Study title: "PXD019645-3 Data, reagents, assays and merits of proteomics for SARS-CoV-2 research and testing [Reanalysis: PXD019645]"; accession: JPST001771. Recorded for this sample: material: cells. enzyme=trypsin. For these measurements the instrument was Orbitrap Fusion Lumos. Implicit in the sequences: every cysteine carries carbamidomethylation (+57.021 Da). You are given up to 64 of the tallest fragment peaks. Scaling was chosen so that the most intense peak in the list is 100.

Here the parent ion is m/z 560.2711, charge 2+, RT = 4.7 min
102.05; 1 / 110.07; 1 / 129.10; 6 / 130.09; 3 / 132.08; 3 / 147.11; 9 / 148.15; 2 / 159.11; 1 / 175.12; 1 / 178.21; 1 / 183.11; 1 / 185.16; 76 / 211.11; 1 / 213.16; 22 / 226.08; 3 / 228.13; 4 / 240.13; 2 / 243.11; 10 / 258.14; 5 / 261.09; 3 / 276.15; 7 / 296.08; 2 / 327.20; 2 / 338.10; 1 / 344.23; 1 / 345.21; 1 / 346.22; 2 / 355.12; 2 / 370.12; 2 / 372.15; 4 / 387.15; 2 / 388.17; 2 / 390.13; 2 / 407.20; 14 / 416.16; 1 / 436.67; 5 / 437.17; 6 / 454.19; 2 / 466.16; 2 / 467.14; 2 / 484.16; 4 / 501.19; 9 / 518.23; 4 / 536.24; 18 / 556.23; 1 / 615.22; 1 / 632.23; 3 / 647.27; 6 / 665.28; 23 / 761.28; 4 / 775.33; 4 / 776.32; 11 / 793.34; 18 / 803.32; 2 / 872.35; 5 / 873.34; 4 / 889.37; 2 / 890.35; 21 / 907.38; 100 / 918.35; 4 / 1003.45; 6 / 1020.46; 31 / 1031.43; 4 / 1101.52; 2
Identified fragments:
147.11,y1
276.15,y2
407.20,y3
536.24,y4
665.28,y5
793.34,y6
907.38,y7
454.19,y7²⁺
1020.46,y8
213.16,b2
327.20,b3
129.10,y1-H2O
130.09,y1-NH3
258.14,y2-H2O
518.23,y4-H2O
647.27,y5-H2O
775.33,y6-H2O
776.32,y6-NH3
388.17,y6-H2O²⁺
889.37,y7-H2O
890.35,y7-NH3
1003.45,y8-NH3
185.16,a2
228.13,LN internal
243.11,NQ internal
261.09,EM internal
387.15,QEE internal
390.13,EEM internal
501.19,NQEE internal
102.05,Imm-E
What it could be:
  VLNQEEMEK [confident, 99%]
Modifications: none; Precursor error: -0.1 ppm; Explained intensity: 84%; Backbone bonds with an ion: 8 of 8; Measured neutral mass: 1118.528 Da; Residues the ladder does not order: none